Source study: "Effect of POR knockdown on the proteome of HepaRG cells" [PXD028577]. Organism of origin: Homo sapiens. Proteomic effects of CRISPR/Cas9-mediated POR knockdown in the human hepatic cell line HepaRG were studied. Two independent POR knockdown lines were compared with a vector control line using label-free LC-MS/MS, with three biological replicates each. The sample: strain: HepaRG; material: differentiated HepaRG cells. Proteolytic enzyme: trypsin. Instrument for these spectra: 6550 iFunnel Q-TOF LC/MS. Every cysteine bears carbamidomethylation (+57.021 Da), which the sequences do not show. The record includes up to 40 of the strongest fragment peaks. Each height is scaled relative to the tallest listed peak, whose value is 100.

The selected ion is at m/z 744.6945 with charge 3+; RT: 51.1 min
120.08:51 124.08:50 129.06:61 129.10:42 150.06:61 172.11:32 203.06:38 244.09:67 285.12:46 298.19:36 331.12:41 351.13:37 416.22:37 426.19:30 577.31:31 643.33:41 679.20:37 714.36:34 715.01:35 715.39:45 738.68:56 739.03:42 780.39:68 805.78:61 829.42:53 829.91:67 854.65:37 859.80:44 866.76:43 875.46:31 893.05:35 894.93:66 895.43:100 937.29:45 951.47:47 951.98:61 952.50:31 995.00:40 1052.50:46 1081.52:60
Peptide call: AGDSLMVMIAMKMEHTIK[Biotin]
Estimated confidence: speculative, 35%
Measured neutral mass: 2231.062 Da
Peak assignments:
129.06	b(2)
244.09	b(3)
331.12	b(4)
426.19	b(5)-H2O
714.36	y(10)++
738.68	precursor-H2O+++
739.03	precursor-NH3+++
829.42	y(12)++
894.93	y(13)++
895.43	y(13)++ 13C
951.47	y(14)++
951.98	y(14)++ 13C
995.00	y(15)++
1052.50	y(16)++